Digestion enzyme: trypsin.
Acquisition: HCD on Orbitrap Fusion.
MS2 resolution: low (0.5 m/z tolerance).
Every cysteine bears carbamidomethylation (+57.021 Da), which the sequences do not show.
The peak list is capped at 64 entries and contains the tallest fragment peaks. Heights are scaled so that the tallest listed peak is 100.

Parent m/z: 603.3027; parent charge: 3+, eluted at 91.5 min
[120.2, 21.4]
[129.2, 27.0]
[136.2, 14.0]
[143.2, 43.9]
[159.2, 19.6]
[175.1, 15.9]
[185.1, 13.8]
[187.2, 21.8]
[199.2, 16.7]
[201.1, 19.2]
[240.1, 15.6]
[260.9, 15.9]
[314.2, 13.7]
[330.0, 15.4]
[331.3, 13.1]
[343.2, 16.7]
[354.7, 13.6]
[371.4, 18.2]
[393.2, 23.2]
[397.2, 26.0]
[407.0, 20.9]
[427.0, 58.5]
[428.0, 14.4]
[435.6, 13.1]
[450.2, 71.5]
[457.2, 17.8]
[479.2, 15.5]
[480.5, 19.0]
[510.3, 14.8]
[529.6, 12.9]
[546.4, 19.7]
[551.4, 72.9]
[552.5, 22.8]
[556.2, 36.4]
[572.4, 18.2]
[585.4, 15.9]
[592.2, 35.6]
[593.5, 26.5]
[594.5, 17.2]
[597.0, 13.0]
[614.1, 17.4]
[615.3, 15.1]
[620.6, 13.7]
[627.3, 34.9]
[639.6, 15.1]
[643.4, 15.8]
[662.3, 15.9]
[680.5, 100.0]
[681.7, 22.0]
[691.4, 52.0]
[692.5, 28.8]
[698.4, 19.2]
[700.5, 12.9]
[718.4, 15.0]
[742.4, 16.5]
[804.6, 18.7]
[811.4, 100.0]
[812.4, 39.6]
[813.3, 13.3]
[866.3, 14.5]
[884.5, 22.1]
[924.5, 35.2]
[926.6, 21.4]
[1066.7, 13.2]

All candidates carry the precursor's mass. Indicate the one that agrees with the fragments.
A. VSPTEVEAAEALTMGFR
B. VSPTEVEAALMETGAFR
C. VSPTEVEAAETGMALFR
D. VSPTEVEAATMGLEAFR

Answer: B
For the b and y ions, the match counts are 9 for A, 12 for B, 9 for C and 10 for D.

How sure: confident
Marked peaks: [(175.1, "y(1)"), (393.2, "y(3)"), (450.2, "y(4)"), (551.4, "y(5)"), (811.4, "y(7)"), (924.5, "y(8)"), (187.2, "b(2)"), (742.4, "b(7)"), (884.5, "b(9)"), (159.2, "a(2)"), (120.2, "imm F"), (552.5, "y(5) M+1"), (812.4, "y(7) M+1")]